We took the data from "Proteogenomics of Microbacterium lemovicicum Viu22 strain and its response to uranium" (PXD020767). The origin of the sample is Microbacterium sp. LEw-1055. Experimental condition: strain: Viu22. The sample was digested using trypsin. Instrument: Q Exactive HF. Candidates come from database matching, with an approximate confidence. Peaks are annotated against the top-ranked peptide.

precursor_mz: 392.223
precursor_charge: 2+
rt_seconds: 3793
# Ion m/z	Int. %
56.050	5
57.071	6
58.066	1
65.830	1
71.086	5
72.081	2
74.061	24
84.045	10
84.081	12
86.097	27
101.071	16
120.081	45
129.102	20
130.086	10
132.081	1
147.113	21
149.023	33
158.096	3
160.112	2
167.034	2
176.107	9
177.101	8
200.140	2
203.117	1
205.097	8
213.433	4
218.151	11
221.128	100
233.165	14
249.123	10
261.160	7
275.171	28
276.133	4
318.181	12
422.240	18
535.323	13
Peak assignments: 147.113: y1 +K, 218.151: y2 +A, 275.171: y3 +G, 422.240: y4 +F, 535.323: y5 +I, 249.123: b2 +TF, 129.102: y1-H2O, 130.086: y1-NH3, 200.140: y2-H2O, 74.061: a1, 221.128: a2, 177.101: internal FG-CO, 205.097: internal FG, 233.165: internal FI-CO, 261.160: internal FI, 276.133: internal FGA, 318.181: internal IFG, 84.081: immonium K-NH3, 86.097: immonium L/I, 120.081: immonium F
Proposed sequence: TFIFGAK (confidence 0.75); TFLFGAK (confidence 0.20)
Leucine and isoleucine cannot be told apart here.
Measured neutral mass: 782.431 Da